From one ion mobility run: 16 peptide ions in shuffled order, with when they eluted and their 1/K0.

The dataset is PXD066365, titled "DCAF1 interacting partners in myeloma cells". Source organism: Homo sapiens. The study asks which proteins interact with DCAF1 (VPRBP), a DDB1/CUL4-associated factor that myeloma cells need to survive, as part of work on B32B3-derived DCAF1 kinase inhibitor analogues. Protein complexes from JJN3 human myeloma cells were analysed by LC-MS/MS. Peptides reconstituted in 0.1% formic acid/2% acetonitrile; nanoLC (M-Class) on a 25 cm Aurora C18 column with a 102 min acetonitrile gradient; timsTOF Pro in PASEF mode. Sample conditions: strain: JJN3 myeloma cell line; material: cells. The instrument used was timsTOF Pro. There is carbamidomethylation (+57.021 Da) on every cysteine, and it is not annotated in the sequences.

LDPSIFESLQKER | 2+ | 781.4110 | 81.8 min | 1.064
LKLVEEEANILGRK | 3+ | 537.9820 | 68.2 min | 0.807
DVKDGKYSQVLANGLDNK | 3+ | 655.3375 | 58.7 min | 0.889
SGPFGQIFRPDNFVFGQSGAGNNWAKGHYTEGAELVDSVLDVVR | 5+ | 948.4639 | 111.4 min | 1.071
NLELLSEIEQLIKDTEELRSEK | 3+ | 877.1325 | 114.8 min | 1.084
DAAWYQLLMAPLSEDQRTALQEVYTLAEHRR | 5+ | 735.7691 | 113.4 min | 0.925
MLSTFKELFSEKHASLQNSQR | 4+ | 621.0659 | 72.1 min | 0.854
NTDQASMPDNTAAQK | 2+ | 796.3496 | 35.4 min | 0.977
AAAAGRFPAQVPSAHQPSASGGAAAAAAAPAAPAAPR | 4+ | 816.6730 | 61.9 min | 1.089
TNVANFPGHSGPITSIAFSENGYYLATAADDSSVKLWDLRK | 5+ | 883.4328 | 103.4 min | 1.017
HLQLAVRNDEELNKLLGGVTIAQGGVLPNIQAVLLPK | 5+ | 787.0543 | 109.6 min | 1.046
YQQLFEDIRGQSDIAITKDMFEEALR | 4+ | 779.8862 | 104.1 min | 0.925
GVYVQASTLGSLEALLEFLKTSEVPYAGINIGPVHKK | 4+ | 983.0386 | 114.6 min | 1.178
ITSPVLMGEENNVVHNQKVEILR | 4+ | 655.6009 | 80.4 min | 0.908
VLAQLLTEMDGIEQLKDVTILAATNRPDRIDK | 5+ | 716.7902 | 108.5 min | 0.919
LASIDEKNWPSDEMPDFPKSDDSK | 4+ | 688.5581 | 82.4 min | 0.917